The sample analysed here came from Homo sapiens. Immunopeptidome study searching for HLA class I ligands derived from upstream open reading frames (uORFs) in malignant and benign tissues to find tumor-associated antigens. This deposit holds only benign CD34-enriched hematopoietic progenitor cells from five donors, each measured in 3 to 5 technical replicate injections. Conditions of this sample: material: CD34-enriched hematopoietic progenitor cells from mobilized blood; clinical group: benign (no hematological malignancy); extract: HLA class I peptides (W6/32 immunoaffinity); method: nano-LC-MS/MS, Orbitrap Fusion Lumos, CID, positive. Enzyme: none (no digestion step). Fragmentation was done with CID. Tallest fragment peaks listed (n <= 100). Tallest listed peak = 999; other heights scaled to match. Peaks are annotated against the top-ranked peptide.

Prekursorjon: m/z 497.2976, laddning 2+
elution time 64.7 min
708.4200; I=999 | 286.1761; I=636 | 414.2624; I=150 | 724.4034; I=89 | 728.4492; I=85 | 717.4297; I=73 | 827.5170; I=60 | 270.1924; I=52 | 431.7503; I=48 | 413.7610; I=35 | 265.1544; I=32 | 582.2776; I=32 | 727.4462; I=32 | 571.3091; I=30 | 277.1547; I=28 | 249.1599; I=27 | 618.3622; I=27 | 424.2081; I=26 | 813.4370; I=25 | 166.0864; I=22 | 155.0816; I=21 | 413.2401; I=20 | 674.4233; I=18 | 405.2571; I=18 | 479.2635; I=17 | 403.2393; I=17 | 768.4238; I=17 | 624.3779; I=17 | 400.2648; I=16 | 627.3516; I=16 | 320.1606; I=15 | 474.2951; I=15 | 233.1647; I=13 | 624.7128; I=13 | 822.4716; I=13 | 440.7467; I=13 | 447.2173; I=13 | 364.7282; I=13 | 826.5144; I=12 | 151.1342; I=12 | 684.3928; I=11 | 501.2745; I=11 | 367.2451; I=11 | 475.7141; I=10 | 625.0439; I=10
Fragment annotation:
m/z 155.0816: internal PG
m/z 270.1924: b2+
m/z 286.1761: y3+
m/z 367.2451: b3+
m/z 403.2393: b7++
m/z 431.7503: b8++
m/z 627.3516: y6+
m/z 708.4200: b6+
m/z 724.4034: y7+
Best hit: RLPPPFPGL [confident, 99%]
Modified residues: none
Precursor error: -0.1 ppm
Explained intensity: 66%
Cleavages seen: 5 of 8
From protein: Sorting nexin-1 (SNX1, Q13596)
Protein positions: 13-21
Organism: Homo sapiens
Measured neutral mass: 992.581 Da